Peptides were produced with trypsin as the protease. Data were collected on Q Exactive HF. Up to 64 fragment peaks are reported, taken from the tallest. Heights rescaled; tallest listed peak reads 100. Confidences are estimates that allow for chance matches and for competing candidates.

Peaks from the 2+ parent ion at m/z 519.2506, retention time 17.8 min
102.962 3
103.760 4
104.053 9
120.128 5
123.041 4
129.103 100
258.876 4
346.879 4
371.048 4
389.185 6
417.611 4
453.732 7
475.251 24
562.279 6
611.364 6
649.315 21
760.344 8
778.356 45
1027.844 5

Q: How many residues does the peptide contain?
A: Peptide length = 10 residues.

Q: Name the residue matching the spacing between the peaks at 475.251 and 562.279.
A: For a gap of 87.028, the match is serine (S), with residue mass 87.032.

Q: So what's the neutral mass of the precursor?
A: It is 1036.487 Da, since (m/z − 1.00728) × 2 gives that value.

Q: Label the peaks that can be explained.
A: 475.251 is y5, 562.279 is y6, 649.315 is y7, 778.356 is y8, 453.732 is y9++, 389.185 is b3, 129.103 is y1-H2O, 760.344 is y8-H2O, 104.053 is immonium M

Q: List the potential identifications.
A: MKESSPSGSK (confidence 90%)